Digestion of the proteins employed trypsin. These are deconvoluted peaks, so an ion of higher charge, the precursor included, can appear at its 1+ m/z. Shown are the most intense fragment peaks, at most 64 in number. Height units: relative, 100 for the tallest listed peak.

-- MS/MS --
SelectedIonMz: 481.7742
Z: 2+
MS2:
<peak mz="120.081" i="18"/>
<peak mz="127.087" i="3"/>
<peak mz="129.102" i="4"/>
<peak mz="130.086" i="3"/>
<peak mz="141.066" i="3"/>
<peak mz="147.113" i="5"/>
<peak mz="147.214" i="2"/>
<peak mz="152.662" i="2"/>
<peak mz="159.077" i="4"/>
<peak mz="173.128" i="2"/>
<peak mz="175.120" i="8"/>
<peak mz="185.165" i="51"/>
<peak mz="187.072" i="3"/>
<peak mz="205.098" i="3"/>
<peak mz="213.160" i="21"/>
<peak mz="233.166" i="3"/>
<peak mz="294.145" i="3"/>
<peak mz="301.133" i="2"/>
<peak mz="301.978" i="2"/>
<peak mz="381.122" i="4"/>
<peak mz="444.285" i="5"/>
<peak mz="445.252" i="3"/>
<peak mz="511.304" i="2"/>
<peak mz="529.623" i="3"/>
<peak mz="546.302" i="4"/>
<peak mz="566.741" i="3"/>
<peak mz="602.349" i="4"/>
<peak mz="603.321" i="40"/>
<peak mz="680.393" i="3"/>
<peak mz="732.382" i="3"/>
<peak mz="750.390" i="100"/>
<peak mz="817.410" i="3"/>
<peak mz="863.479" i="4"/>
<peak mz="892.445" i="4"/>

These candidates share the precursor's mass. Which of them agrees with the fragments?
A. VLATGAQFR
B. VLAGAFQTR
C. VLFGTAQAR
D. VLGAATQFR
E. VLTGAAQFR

Answer: C, VLFGTAQAR.

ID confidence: 0.99
Ion assignments:
mz,ion
750.390,y7
185.165,a2
603.321,y6
213.160,b2
120.081,imm F
175.120,y1
546.302,y5
863.479,y8
159.077,internal-GT
732.382,y7-H2O
205.098,internal-FG
445.252,y4
141.066,internal-GT-H2O